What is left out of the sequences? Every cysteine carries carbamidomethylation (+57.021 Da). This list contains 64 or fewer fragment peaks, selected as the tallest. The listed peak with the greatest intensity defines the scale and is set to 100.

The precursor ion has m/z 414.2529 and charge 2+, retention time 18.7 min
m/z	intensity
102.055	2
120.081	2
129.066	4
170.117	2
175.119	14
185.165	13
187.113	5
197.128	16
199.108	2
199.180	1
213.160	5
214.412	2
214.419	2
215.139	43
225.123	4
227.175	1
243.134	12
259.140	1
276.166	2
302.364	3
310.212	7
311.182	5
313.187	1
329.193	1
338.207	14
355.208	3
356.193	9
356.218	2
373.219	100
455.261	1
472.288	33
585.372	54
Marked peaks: 175.12 y1; 276.17 y2; 373.22 y3; 472.29 y4; 585.37 y5; 243.13 b2; 356.22 b3; 259.14 y2-17; 355.21 y3-18; 356.19 y3-17; 455.26 y4-17; 225.12 b2-18; 338.21 b3-18; 102.06 a1; 215.14 a2; 185.17 int. IV-28; 197.13 int. VP; 199.11 int. PT; 199.18 int. II-28; 213.16 int. IV; 227.18 int. II; 310.21 int. IVP
Suggested sequence: EIIVPTR
How sure: 99%
Mods: none | Mass error: -0.0 ppm | Intensity explained: 92% | Bond coverage: 5 of 6 | Protein: NADH-quinone oxidoreductase subunit H (nuoH, Q5ZRU5) | Protein positions: 68-74 | Precursor neutral mass: 826.491 Da | Residues whose order the peaks leave open: E1-I2

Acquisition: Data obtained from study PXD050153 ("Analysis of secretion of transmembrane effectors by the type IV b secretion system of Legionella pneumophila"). Sample from Legionella pneumophila. Protease used: trypsin. Instrument used: Q Exactive. Fragmentation used: HCD.